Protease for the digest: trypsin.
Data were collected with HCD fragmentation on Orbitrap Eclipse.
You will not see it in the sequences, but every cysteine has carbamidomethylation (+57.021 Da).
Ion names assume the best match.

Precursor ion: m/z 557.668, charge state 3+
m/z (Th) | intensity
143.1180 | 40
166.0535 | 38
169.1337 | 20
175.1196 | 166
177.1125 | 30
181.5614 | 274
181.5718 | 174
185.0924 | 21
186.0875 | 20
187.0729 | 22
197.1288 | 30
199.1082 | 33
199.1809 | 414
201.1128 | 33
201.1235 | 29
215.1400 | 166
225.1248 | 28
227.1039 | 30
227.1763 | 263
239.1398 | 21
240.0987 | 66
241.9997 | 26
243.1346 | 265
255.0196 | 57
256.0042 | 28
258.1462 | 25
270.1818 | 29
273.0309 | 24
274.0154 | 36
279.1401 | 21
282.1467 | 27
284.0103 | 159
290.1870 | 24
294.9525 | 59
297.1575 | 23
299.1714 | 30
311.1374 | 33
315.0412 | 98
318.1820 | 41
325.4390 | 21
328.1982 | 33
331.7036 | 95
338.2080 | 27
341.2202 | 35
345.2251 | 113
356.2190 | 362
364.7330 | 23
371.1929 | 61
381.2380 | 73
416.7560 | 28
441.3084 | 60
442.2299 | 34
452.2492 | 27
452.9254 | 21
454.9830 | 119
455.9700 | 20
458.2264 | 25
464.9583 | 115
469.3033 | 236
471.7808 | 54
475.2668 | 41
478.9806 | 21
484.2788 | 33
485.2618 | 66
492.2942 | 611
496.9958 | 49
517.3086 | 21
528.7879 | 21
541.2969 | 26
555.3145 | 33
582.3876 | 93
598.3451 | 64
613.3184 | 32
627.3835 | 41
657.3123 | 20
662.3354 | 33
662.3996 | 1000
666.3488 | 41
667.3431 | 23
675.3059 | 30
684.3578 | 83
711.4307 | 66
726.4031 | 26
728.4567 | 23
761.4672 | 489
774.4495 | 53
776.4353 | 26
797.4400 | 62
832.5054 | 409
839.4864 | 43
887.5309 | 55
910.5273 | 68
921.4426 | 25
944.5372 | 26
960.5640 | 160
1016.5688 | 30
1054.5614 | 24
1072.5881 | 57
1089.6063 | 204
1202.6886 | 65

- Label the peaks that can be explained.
  175.1196 (y1 +R); 345.2251 (y2 +K(ac)); 492.2942 (y3 +F); 662.3996 (y4 +K(ac)); 331.7036 (y4(2+)); 761.4672 (y5 +V); 381.2380 (y5(2+)); 832.5054 (y6 +A); 416.7560 (y6(2+)); 960.5640 (y7 +Q); 1089.6063 (y8 +E); 1202.6886 (y9 +I); 227.1763 (b2 +IL); 356.2190 (b3 +E); 469.3033 (b4 +I); 582.3876 (b5 +I); 711.4307 (b6 +E); 839.4864 (b7 +Q); 910.5273 (b8 +A); 328.1982 (y2-17); 475.2668 (y3-17); 1072.5881 (y8-17); 338.2080 (b3-18); 199.1809 (a2); 441.3084 (a4); 215.1400 (int. LE-28); 225.1248 (int. LE-18); 243.1346 (int. LE); 270.1818 (int. VK(ac)); 290.1870 (int. K(ac)F-28); 299.1714 (int. QAV); 318.1820 (int. K(ac)F); 341.2202 (int. AVK(ac)); 371.1929 (int. IEQ); 442.2299 (int. IEQA); 484.2788 (int. IIEQ); 485.2618 (int. EIIE); 143.1180 (imm(K(ac)))

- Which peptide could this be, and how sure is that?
  ILEIIEQAVK(ac)FK(ac)R (90%)

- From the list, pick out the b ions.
  b2, b3, b4, b5, b6, b7 and b8.

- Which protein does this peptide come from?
  SAGA complex/transcription factor TFIID complex subunit TAF6 (TAF6, P53040), residues 45 to 57.